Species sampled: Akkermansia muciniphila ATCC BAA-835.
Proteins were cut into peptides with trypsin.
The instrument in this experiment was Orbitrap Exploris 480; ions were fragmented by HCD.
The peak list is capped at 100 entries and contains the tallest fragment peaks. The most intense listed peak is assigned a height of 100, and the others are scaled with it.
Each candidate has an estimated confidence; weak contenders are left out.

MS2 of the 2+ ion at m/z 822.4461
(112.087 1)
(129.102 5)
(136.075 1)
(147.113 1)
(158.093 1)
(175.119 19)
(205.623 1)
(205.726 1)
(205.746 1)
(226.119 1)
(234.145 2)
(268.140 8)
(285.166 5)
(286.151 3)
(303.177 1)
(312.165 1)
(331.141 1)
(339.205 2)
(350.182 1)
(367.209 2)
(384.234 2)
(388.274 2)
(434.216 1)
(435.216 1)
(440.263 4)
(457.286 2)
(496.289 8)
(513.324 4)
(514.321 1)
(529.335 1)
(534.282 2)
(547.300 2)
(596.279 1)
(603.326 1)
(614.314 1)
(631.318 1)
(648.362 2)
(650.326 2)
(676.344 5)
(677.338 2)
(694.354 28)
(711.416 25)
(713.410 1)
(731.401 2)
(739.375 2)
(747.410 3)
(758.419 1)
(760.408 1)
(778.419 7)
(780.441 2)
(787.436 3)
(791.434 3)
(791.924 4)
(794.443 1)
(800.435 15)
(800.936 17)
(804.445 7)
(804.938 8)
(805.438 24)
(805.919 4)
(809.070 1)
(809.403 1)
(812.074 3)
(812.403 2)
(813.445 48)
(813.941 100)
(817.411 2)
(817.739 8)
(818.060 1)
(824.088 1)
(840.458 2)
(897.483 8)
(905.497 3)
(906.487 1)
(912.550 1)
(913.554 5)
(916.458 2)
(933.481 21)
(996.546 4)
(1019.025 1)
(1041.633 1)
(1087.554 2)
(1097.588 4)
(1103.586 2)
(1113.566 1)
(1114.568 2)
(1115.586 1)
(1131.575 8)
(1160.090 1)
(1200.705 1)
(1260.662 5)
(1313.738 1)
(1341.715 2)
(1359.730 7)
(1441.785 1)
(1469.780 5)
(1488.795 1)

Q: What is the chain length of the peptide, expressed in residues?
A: The peptide has 14 residues.

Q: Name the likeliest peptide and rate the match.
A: QRVYTVGEPTPLQR
Match confidence: 99%

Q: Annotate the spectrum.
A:
| m/z | ion |
|---|---|
| 112.09 | imm(R-NH3) |
| 136.08 | imm(Y) |
| 158.09 | y1-NH3 |
| 175.12 | y1 |
| 268.14 | b2-NH3 |
| 285.17 | b2 |
| 286.15 | y2-NH3 |
| 303.18 | y2 |
| 339.21 | int. PLQ |
| 367.21 | b3-NH3 |
| 384.23 | b3 |
| 496.29 | y4-NH3 |
| 547.30 | b4 |
| 631.32 | b5-NH3 |
| 711.42 | y6 |
| 747.41 | b6 |
| 758.42 | y13^2+ |
| 804.45 | b7 |
| 813.45 | p-H2O^2+ |
| 813.94 | p-NH3^2+ |
| 840.46 | y7 |
| 897.48 | y8 |
| 916.46 | b8-NH3 |
| 933.48 | b8 |
| 996.55 | y9 |
| 1097.59 | y10 |
| 1103.59 | a10 |
| 1113.57 | b10-H2O |
| 1114.57 | b10-NH3 |
| 1131.58 | b10 |
| 1260.66 | y11 |
| 1341.72 | b12 |
| 1359.73 | y12 |
| 1441.79 | a13 |
| 1469.78 | b13 |

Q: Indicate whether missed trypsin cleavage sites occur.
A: 1 (after R2).

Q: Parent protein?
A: threonine ammonia-lyase (Amuc_0585, B2UPE5), residues 36 to 49.